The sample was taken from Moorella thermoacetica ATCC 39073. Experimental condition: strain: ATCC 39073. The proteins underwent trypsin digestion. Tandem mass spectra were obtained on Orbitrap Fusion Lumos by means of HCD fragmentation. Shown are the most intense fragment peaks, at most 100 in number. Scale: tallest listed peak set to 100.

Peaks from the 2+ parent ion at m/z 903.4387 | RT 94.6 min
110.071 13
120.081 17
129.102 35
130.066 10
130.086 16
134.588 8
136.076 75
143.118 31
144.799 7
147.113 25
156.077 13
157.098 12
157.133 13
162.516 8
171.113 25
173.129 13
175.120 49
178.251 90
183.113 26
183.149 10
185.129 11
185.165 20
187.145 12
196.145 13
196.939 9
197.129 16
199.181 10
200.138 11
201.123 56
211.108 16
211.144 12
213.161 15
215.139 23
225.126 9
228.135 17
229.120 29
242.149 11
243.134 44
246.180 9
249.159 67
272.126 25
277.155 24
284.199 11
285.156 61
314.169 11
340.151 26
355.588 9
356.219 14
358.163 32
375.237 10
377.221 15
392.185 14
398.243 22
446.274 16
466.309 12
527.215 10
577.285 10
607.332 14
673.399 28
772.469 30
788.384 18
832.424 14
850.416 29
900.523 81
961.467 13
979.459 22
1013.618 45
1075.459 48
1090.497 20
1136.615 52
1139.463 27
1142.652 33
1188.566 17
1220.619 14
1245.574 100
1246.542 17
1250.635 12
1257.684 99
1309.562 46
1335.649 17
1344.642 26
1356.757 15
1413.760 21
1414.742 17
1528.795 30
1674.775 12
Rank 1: EVELDLQEGADMVMVK
Confidence: very strong
Next best: none
Mods: none; Calculated monoisotopic mass: 1804.8587 Da; Intensity explained: 18%; Backbone bonds with an ion: 10 of 15; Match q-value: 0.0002; Precursor neutral mass: 1804.863 Da; Order taken from the database: E1-V2, L6-Q7, G9-D11, M12-V13
Fragment annotation: 147.113 y1 | 246.180 y2 | 377.221 y3 | 607.332 y5 | 850.416 y8 | 979.459 y9 | 1220.619 y11 | 1335.649 y12 | 229.120 b2 | 358.163 b3 | 129.102 y1-H2O | 130.086 y1-NH3 | 961.467 y9-H2O | 1090.497 y10-NH3 | 211.108 b2-H2O | 340.151 b3-H2O | 201.123 a2